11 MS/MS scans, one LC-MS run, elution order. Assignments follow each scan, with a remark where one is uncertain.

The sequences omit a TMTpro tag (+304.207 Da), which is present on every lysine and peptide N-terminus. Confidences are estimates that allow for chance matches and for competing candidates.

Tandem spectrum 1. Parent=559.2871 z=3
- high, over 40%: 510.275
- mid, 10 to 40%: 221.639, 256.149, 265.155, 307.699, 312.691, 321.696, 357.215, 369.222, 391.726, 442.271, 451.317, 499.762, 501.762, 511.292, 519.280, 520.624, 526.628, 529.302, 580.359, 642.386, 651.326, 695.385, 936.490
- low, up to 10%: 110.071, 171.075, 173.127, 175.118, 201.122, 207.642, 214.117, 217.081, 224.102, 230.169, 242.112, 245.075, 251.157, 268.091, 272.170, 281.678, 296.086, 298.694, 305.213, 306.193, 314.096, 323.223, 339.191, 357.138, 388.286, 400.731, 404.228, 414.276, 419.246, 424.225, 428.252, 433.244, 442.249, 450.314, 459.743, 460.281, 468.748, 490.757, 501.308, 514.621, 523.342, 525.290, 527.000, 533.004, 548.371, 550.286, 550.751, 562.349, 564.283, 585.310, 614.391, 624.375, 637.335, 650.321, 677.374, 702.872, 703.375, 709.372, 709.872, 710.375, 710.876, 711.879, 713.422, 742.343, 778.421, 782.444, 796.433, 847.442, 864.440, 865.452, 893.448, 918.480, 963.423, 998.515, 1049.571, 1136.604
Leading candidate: HSLAS(ph)TDEK
Est. probability: 0.95
Ions assigned: {"imm H": 110.07, "internal-SL-CO": 173.13, "internal-SL": 201.12, "internal-TD": 217.08, "b(1)(2+)": 221.64, "internal-DE": 245.08, "b(2)-H2O(2+)": 256.15, "b(2)(2+)": 265.16, "y(2)-H2O(2+)": 281.68, "whole tag": 305.21, "b(3)-H2O(2+)": 312.69, "b(3)(2+)": 321.70, "y(3)-H2O(2+)": 339.19, "b(4)(2+)": 357.22, "b(5)-H3PO4(2+)": 391.73, "a(1)": 414.28, "b(6)-H3PO4(2+)": 442.25, "b(1)": 442.27, "y(1)": 451.32, "y(6)-H3PO4(2+)": 468.75, "b(7)-H3PO4(2+)": 499.76, "a(2)": 501.31, "b(2)-H2O": 511.29, "y(7)-H3PO4(2+)": 525.29, "p-H3PO4(3+)": 526.63, "b(2)": 529.30, "y(2)-H2O": 562.35, "b(8)-H3PO4(2+)": 564.28, "y(2)": 580.36, "a(3)": 614.39, "b(3)-H2O": 624.38, "b(3)": 642.39, "y(3)-H2O": 677.37, "y(3)": 695.39, "b(4)": 713.42, "y(4)-H2O": 778.42, "b(5)-H3PO4": 782.44, "y(4)": 796.43, "y(5)-H3PO4": 865.45, "y(6)-H3PO4": 936.49, "y(5)": 963.42, "b(7)-H3PO4": 998.52, "y(7)-H3PO4": 1049.57, "y(8)-H3PO4": 1136.60}

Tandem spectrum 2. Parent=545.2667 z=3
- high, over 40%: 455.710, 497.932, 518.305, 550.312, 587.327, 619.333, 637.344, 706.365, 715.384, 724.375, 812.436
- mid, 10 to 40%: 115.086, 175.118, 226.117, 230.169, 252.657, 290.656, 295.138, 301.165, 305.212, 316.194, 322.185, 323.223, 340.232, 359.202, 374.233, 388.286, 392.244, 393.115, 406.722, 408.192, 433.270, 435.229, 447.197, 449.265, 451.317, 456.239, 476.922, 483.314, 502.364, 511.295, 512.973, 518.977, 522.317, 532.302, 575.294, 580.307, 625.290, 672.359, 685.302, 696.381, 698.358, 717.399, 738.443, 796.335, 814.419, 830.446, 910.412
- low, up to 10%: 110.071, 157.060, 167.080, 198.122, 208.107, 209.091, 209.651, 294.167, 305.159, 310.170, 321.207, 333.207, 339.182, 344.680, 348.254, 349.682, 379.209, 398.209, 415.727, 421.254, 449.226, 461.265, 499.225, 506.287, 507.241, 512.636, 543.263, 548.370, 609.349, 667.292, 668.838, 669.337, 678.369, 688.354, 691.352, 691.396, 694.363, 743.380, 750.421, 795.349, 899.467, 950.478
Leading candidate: SGTSSPQS(ph)PVFR
Est. probability: 0.98
Ions assigned: {"y(1)": 175.12, "internal-PQ-CO": 198.12, "internal-PQ": 226.12, "y(5)-H3PO4(2+)": 294.17, "y(2)-NH3": 305.16, "whole tag": 305.21, "y(2)": 322.19, "b(1)": 392.24, "internal-PQS(ph)": 393.12, "y(7)-H3PO4(2+)": 406.72, "y(3)": 421.25, "y(7)-NH3(2+)": 447.20, "b(2)": 449.27, "y(7)(2+)": 455.71, "y(8)(2+)": 499.23, "y(4)": 518.31, "a(3)": 522.32, "b(3)-H2O": 532.30, "b(3)": 550.31, "y(5)-H3PO4": 587.33, "a(4)": 609.35, "b(4)-H2O": 619.33, "b(4)": 637.34, "y(5)-H2O": 667.29, "y(5)": 685.30, "a(5)": 696.38, "b(5)-H2O": 706.37, "y(6)-H3PO4": 715.38, "b(5)": 724.38, "y(6)-H2O": 795.35, "y(6)-NH3": 796.34, "y(7)-H3PO4": 812.44, "y(8)-H3PO4": 899.47, "y(7)": 910.41}

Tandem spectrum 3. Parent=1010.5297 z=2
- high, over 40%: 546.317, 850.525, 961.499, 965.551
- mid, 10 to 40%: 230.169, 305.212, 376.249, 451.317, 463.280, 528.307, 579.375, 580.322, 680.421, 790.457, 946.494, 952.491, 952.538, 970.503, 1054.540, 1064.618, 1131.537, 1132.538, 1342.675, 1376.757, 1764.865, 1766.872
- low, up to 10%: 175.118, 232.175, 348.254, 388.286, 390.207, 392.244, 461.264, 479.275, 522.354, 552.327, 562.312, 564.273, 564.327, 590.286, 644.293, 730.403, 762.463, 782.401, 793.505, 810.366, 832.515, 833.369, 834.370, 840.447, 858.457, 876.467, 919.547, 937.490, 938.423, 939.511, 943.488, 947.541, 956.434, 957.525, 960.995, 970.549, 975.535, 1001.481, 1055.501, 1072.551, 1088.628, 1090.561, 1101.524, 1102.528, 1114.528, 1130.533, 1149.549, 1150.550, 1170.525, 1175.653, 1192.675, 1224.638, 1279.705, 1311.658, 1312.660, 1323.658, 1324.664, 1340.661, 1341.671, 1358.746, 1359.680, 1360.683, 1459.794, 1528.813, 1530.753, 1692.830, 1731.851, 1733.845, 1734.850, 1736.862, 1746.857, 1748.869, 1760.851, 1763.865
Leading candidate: ASTPS(ph)QVN(deam)GITGAK
Est. probability: 0.90
Ions assigned: {"whole tag": 305.21, "a(1)": 348.25, "b(1)": 376.25, "y(1)": 451.32, "b(2)": 463.28, "y(2)": 522.35, "b(3)-H2O": 546.32, "b(3)": 564.33, "y(3)": 579.38, "y(4)": 680.42, "b(5)-H3PO4": 730.40, "y(5)": 793.51, "b(5)-H2O": 810.37, "y(6)-H2O": 832.52, "y(6)": 850.53, "b(6)-H3PO4": 858.46, "b(6)-H2O": 938.42, "y(7)-H2O": 947.54, "b(6)": 956.43, "b(7)-H3PO4": 957.53, "y(7)": 965.55, "b(7)": 1055.50, "y(8)": 1064.62, "b(8)-H3PO4": 1072.55, "b(8)": 1170.53, "y(9)-NH3": 1175.65, "y(9)": 1192.68, "y(10)-H2O": 1341.67, "y(11)-H3PO4": 1358.75, "y(10)": 1359.68, "y(12)-H3PO4": 1459.79}

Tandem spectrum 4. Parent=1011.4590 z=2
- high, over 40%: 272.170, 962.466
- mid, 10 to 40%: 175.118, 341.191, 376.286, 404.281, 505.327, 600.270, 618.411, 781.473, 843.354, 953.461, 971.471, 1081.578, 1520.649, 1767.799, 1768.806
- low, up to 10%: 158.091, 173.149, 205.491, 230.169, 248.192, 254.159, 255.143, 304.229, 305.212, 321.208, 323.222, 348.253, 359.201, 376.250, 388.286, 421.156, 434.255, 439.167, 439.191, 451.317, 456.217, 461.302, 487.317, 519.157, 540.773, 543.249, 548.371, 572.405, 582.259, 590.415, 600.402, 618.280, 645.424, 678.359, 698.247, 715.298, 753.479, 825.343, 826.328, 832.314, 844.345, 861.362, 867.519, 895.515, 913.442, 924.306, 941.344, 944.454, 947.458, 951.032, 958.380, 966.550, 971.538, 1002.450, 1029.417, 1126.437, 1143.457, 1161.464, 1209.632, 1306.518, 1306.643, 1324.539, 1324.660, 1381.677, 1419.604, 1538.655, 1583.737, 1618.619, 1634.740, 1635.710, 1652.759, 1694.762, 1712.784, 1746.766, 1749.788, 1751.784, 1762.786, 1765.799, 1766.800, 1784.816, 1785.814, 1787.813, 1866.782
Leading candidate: VTLYNADQDGSDS(ph)PR
Est. probability: 0.99
Ions assigned: {"y(1)-NH3": 158.09, "y(1)": 175.12, "y(2)-H2O": 254.16, "y(2)-NH3": 255.14, "y(2)": 272.17, "whole tag": 305.21, "y(3)-H3PO4": 341.19, "a(1)": 376.29, "b(1)": 404.28, "y(3)-H2O": 421.16, "y(3)": 439.17, "y(4)-H3PO4": 456.22, "b(2)-H2O": 487.32, "b(2)": 505.33, "y(5)-H3PO4": 543.25, "a(3)": 590.42, "y(6)-H3PO4": 600.27, "b(3)-H2O": 600.40, "b(3)": 618.41, "y(6)": 698.25, "y(7)-H3PO4": 715.30, "a(4)": 753.48, "b(4)": 781.47, "y(8)-H3PO4": 843.35, "a(5)": 867.52, "b(5)": 895.52, "y(8)-NH3": 924.31, "y(9)-H3PO4": 958.38, "p-H3PO4(2+)": 962.47, "b(6)": 966.55, "p-H2O(2+)": 1002.45, "y(10)-H3PO4": 1029.42, "b(7)": 1081.58, "y(11)-H3PO4": 1143.46, "b(8)": 1209.63, "y(12)-H3PO4": 1306.52, "b(9)-H2O": 1306.64, "b(9)": 1324.66, "b(10)": 1381.68, "y(13)-H3PO4": 1419.60, "y(14)-H3PO4": 1520.65, "b(12)": 1583.74, "y(14)": 1618.62, "b(13)-H3PO4": 1652.76}

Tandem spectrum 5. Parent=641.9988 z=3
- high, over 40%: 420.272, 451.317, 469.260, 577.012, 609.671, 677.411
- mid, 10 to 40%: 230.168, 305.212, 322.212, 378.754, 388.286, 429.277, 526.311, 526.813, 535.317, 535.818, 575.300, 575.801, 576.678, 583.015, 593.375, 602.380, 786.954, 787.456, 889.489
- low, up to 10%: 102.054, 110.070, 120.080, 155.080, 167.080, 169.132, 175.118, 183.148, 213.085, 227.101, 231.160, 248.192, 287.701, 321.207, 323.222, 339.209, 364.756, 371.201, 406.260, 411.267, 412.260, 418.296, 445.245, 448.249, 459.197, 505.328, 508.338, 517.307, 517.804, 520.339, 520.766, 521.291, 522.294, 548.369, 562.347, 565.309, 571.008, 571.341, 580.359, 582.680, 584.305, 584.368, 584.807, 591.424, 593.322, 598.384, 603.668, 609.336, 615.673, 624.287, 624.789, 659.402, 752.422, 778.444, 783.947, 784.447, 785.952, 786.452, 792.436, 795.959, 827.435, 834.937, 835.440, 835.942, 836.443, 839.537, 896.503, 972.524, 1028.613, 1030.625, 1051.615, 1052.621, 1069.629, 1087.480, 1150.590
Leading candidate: RLS(ph)LT(ph)PDPEK
Est. probability: 0.98
Ions assigned: {"imm E": 102.05, "b(1)(2+)": 231.16, "b(2)(2+)": 287.70, "whole tag": 305.21, "b(3)-H3PO4(2+)": 322.21, "y(3)(2+)": 339.21, "b(3)(2+)": 371.20, "b(4)-H3PO4(2+)": 378.75, "y(5)(2+)": 445.25, "y(1)": 451.32, "b(5)-H3PO4(2+)": 469.26, "y(2)-H2O": 562.35, "b(7)-H3PO4(2+)": 575.30, "b(7)-H3PO4(2+)+i": 575.80, "y(2)": 580.36, "p-H3PO4(3+)": 609.34, "b(7)(2+)": 624.29, "y(3)-H2O": 659.40, "y(3)": 677.41, "y(4)": 792.44, "y(5)": 889.49, "y(6)-H3PO4": 972.52}

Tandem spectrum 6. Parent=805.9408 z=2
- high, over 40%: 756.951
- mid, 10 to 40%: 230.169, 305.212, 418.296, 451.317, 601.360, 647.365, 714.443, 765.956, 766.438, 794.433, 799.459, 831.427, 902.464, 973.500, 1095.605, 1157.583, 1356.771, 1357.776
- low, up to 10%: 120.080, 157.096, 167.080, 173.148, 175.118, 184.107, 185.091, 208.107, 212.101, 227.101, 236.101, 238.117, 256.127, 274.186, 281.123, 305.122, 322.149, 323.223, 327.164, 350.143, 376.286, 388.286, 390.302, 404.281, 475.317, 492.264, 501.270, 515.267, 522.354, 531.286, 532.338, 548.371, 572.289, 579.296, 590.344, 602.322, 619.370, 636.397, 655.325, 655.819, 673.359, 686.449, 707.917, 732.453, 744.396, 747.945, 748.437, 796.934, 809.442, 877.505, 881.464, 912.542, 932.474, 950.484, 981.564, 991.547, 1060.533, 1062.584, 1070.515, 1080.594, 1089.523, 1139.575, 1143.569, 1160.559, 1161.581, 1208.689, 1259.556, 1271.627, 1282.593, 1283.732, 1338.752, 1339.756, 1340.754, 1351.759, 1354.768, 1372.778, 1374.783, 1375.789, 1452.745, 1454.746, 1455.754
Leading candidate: INS(ph)IYNAK
Est. probability: 0.90
Ions assigned: {"whole tag": 305.21, "a(1)": 390.30, "b(1)": 418.30, "y(1)": 451.32, "y(2)": 522.35, "b(2)": 532.34, "b(3)-H3PO4": 601.36, "y(3)-NH3": 619.37, "y(3)": 636.40, "b(4)-H3PO4": 714.44, "p-H3PO4(2+)": 756.95, "p-H2O(2+)": 796.93, "y(4)": 799.46, "b(5)-H3PO4": 877.51, "y(5)": 912.54, "y(6)-H3PO4": 981.56, "b(6)-H3PO4": 991.55, "b(7)-H3PO4": 1062.58, "b(6)": 1089.52, "y(7)-H3PO4": 1095.61, "b(7)": 1160.56}

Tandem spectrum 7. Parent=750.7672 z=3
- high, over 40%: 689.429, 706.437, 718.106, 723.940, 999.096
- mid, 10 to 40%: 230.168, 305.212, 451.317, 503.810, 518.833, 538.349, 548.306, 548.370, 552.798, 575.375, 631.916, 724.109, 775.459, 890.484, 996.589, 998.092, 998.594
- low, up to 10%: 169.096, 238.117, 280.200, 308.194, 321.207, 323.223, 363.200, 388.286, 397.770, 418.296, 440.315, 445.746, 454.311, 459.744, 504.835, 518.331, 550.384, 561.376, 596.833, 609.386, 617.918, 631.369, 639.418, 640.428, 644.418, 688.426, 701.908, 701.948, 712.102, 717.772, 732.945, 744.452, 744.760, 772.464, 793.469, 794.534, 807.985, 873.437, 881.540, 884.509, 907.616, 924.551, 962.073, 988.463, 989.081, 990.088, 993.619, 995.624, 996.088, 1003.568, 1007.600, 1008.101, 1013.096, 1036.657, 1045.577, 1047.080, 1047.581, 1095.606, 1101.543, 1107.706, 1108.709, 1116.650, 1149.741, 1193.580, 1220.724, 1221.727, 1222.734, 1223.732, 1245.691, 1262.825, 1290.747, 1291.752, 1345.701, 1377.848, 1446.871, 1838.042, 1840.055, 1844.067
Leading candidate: GKIEILDS(ph)PASK
Est. probability: 0.99
Ions assigned: {"internal-PA": 169.10, "whole tag": 305.21, "b(2)(2+)": 397.77, "y(6)-H3PO4(2+)": 445.75, "y(1)": 451.32, "b(3)(2+)": 454.31, "b(4)(2+)": 518.83, "y(2)": 538.35, "b(5)(2+)": 575.38, "y(3)": 609.39, "b(6)(2+)": 631.92, "y(4)-H2O": 688.43, "b(7)(2+)": 689.43, "y(4)": 706.44, "p-H3PO4(3+)": 718.11, "b(8)-H3PO4(2+)": 723.94, "p-H2O(3+)": 744.76, "b(9)-H3PO4(2+)": 772.46, "y(5)-H3PO4": 775.46, "b(2)": 794.53, "b(10)-H3PO4(2+)": 807.99, "y(5)": 873.44, "y(6)-H3PO4": 890.48, "b(3)": 907.62, "y(6)": 988.46, "y(7)-H3PO4": 1003.57, "b(4)": 1036.66, "y(7)": 1101.54, "y(8)-H3PO4": 1116.65, "b(5)": 1149.74, "y(9)-H3PO4": 1245.69, "b(6)": 1262.83, "b(7)": 1377.85, "b(8)-H3PO4": 1446.87}

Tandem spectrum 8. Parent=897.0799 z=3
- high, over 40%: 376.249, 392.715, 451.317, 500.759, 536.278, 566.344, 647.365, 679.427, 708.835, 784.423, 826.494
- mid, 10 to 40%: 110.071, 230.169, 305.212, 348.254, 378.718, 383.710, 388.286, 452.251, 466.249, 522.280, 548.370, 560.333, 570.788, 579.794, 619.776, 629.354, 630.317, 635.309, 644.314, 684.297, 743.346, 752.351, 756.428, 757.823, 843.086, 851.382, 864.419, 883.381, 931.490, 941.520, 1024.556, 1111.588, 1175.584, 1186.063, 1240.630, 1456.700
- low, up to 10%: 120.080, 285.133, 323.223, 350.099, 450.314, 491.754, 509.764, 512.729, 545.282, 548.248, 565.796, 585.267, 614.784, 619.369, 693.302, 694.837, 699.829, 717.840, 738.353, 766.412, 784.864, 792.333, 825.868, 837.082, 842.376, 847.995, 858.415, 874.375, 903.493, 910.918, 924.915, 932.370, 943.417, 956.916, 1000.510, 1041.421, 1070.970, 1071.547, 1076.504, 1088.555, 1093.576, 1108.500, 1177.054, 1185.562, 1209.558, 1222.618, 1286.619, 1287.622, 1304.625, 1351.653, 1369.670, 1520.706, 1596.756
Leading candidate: APSSHFS(ph)ASEESM(ox)DFLDK
Est. probability: 0.95
Ions assigned: {"imm H": 110.07, "imm F": 120.08, "internal-HF": 285.13, "whole tag": 305.21, "a(1)": 348.25, "internal-SM(ox)D": 350.10, "b(1)": 376.25, "b(5)-H2O(2+)": 383.71, "b(5)(2+)": 392.72, "y(1)": 451.32, "b(6)(2+)": 466.25, "b(7)-H3PO4(2+)": 500.76, "b(8)-H3PO4(2+)": 536.28, "b(3)": 560.33, "y(2)": 566.34, "b(9)-H3PO4(2+)": 579.79, "b(8)(2+)": 585.27, "a(4)": 619.37, "b(9)-H2O(2+)": 619.78, "b(4)-H2O": 629.35, "b(10)-H3PO4(2+)": 644.31, "b(4)": 647.37, "y(3)": 679.43, "b(10)-H2O(2+)": 684.30, "b(10)(2+)": 693.30, "b(11)-H3PO4(2+)": 708.84, "b(12)-H3PO4(2+)": 752.35, "a(5)": 756.43, "b(11)(2+)": 757.82, "b(5)-H2O": 766.41, "b(5)": 784.42, "b(12)-H2O(2+)": 792.33, "b(13)-H3PO4(2+)": 825.87, "y(4)": 826.49, "p-H3PO4(3+)": 864.42, "b(14)-H3PO4(2+)": 883.38, "a(6)": 903.49, "b(6)": 931.49, "b(14)(2+)": 932.37, "y(5)": 941.52, "b(15)-H3PO4(2+)": 956.92, "b(7)-H3PO4": 1000.51, "y(6)-CH4SO": 1024.56, "b(17)-H3PO4(2+)": 1070.97, "b(8)-H3PO4": 1071.55, "y(6)": 1088.56, "y(17)-H3PO4(2+)": 1108.50, "y(7)-CH4SO": 1111.59, "y(7)": 1175.58, "y(8)-CH4SO": 1240.63, "y(8)-H2O": 1286.62, "b(10)-H3PO4": 1287.62, "y(8)": 1304.63, "y(9)-CH4SO": 1369.67, "y(10)-CH4SO": 1456.70, "y(10)": 1520.71}

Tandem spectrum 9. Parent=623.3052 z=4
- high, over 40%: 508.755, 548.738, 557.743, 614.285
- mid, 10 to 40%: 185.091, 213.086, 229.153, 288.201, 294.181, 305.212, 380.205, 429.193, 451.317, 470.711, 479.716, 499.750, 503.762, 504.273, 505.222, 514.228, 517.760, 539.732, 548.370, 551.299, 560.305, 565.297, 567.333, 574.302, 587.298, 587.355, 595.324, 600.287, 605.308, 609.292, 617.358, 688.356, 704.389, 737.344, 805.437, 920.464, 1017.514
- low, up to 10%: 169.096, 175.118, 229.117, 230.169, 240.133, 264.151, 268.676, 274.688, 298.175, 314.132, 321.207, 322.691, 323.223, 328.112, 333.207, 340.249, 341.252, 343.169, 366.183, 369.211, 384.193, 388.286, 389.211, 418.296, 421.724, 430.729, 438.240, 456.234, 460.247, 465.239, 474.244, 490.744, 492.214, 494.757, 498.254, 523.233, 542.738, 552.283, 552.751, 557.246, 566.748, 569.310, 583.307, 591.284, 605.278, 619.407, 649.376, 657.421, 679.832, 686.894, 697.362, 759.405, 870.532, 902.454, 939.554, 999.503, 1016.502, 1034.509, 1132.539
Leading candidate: RGS(ph)GDTSSLIDPDTSLSELR
Est. probability: 0.98
Ions assigned: {"y(1)": 175.12, "internal-DP-CO": 185.09, "internal-DP": 213.09, "internal-ID": 229.12, "y(2)": 288.20, "b(3)-H3PO4(2+)": 294.18, "whole tag": 305.21, "internal-PDT": 314.13, "b(4)-H3PO4(2+)": 322.69, "internal-DPD": 328.11, "b(3)(2+)": 343.17, "b(5)-H3PO4(2+)": 380.21, "b(5)(2+)": 429.19, "b(6)-H3PO4(2+)": 430.73, "b(6)-H2O(2+)": 470.71, "b(7)-H3PO4(2+)": 474.24, "b(6)(2+)": 479.72, "y(4)": 504.27, "b(7)-H2O(2+)": 514.23, "b(8)-H3PO4(2+)": 517.76, "b(7)(2+)": 523.23, "b(8)-H2O(2+)": 557.74, "b(8)(2+)": 566.75, "b(9)-H3PO4(2+)": 574.30, "b(3)-H3PO4": 587.36, "b(9)-H2O(2+)": 614.29, "y(5)": 617.36, "b(10)(2+)": 679.83, "b(11)-H3PO4(2+)": 688.36, "y(6)": 704.39, "b(11)(2+)": 737.34, "b(5)-H3PO4": 759.41, "y(7)": 805.44, "y(8)-H2O": 902.45, "y(8)": 920.46, "y(9)-H2O": 999.50, "y(9)": 1017.51, "b(8)-H3PO4": 1034.51, "y(10)": 1132.54}

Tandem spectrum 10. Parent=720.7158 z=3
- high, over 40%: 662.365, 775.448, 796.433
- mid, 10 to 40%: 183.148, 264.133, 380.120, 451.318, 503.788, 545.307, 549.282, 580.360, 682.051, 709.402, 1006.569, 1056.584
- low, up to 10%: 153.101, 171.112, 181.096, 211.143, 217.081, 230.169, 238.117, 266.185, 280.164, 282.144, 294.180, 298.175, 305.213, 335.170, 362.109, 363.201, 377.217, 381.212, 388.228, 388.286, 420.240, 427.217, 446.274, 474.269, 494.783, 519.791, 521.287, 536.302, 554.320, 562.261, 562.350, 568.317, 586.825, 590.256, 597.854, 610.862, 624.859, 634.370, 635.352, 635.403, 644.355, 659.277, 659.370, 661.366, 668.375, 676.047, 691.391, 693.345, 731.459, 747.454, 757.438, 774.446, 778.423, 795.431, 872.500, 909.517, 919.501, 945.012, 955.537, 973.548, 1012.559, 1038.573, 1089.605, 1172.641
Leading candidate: DEILPTTPIS(ph)EQ(deam)K
Est. probability: 0.80
Ions assigned: {"internal-LP-CO": 183.15, "internal-LP": 211.14, "whole tag": 305.21, "b(1)": 420.24, "y(1)": 451.32, "y(6)-H3PO4(2+)": 494.78, "a(2)": 521.29, "y(7)-H3PO4(2+)": 545.31, "b(2)": 549.28, "y(2)-H2O": 562.35, "y(2)": 580.36, "a(3)": 634.37, "b(3)-H2O": 644.36, "b(3)": 662.37, "y(3)-H2O": 691.39, "y(9)(2+)": 693.35, "y(3)": 709.40, "a(4)": 747.45, "b(4)-H2O": 757.44, "b(4)": 775.45, "y(4)-H3PO4": 778.42, "b(5)": 872.50, "b(6)-H2O": 955.54, "b(6)": 973.55, "b(7)-H2O": 1056.58, "y(7)-H3PO4": 1089.61}

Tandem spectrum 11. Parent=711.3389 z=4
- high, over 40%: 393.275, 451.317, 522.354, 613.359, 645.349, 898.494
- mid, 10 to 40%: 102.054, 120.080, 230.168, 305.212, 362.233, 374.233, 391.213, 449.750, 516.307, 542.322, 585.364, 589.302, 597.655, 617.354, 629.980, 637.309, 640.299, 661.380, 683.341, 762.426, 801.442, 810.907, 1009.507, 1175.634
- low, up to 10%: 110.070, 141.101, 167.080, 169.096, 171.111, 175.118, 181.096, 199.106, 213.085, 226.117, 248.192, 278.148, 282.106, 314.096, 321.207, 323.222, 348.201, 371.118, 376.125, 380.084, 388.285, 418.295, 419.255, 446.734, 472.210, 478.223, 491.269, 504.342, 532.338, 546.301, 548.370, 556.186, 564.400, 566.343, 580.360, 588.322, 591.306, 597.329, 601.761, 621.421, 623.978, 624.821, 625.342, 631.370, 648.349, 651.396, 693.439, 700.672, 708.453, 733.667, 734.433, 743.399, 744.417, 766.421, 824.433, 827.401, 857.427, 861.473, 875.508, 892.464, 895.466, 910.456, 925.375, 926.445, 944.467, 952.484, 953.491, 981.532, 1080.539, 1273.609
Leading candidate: GPGEPDS(ph)PTPLHPPT(ph)PPILSTDR
Est. probability: 0.75
Other contenders: GPGEPDSPT(ph)PLHPPT(ph)PPILSTDR (0.25)
Ions assigned for the leading candidate: {"imm E": 102.05, "imm H": 110.07, "y(1)": 175.12, "whole tag": 305.21, "internal-PLH": 348.20, "b(1)": 362.23, "internal-PPT(ph)": 376.13, "internal-PDS(ph)": 380.08, "y(8)(2+)": 449.75, "y(4)": 478.22, "y(9)-H3PO4(2+)": 491.27, "b(3)": 516.31, "internal-PTPLH": 546.30, "y(11)-H3PO4(2+)": 588.32, "y(5)": 591.31, "a(4)": 617.35, "y(11)(2+)": 637.31, "b(4)": 645.35, "y(7)": 801.44, "y(14)(2+)": 810.91, "b(6)": 857.43, "y(8)": 898.49, "b(7)-H3PO4": 926.45, "y(17)-H3PO4(2+)": 944.47, "y(9)-H3PO4": 981.53, "y(11)-H3PO4": 1175.63, "y(11)": 1273.61}

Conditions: Sample conditions: fraction: 5. The proteins underwent trypsin digestion. Ions fragmented via HCD.